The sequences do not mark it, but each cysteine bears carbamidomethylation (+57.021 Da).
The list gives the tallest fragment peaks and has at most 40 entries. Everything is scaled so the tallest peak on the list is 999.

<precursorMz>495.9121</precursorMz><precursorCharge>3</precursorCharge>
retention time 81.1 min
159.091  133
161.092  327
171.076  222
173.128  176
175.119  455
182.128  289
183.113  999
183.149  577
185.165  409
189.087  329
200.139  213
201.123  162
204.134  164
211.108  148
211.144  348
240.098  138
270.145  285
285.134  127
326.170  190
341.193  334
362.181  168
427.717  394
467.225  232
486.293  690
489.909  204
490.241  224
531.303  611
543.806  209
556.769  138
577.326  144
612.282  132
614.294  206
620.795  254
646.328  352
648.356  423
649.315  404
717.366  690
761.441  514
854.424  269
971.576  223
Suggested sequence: QVEQFHADGWIR - 0.90
Formula: C67H96N20O19
Calculated mass: 1484.7161 Da
Error: -1.1 ppm
Bonds covered: 5 of 11
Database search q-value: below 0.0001
Protein match: DNA ligase (ligA, Q5LST6)
Organism: Ruegeria pomeroyi
Identified fragments:
y(6)	717.37
y(4)	531.30
y(1)	175.12
y(7)(2+)	427.72
y(5)	646.33
y(7)	854.42
y(10)-18(2+)	620.80
b(4)-18	467.23
prec-17(3+)	490.24
a(2)	200.14
b(5)-18	614.29
prec-18(3+)	489.91
b(2)-17	211.11
y(9)-17(2+)	556.77
W immonium	159.09

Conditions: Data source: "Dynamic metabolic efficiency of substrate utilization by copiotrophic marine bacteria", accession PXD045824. Species listed for the study: Alteromonas macleodii and Ruegeria pomeroyi DSS-3. The sample: strain: DSS-3; material: cells; medium: acetate. The proteins had been digested by trypsin. Source instrument: Orbitrap Fusion.